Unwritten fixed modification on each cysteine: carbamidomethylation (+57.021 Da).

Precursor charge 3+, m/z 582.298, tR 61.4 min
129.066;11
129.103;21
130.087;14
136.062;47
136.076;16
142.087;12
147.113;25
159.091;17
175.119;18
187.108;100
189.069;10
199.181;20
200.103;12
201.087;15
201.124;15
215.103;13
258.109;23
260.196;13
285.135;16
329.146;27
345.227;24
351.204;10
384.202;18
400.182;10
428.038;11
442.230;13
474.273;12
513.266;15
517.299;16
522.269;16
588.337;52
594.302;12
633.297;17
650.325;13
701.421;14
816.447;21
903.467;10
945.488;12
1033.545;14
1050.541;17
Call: AAGAELVGMEDLAEQIK
Confidence: 99%
Modified residues: none; Chemical formula: C74H125N19O27S; Share of listed intensity explained: 37%; From protein: Large ribosomal subunit protein uL1 (rplA, A6TGN6); Position in protein: 89-105; Protein's organism: Klebsiella pneumoniae; Residues the ladder does not order: A1-G3, A4-E5, V7-M9, E14-Q15
Annotation:
ion	m/z
y1-H2O	129.103
y1-NH3	130.087
y1	147.113
b3	200.103
int. GAE	258.109
y2	260.196
int. AEQ	329.146
b5	400.182
int. LAEQ	442.230
b6	513.266
y4	517.299
y5	588.337
y6	701.421
y7	816.447
y8	945.488

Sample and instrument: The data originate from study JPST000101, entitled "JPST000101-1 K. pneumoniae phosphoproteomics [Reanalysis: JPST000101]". The sample originates from Klebsiella pneumoniae. The proteins underwent trypsin digestion. The experiment used TripleTOF 5600 as its mass spectrometer.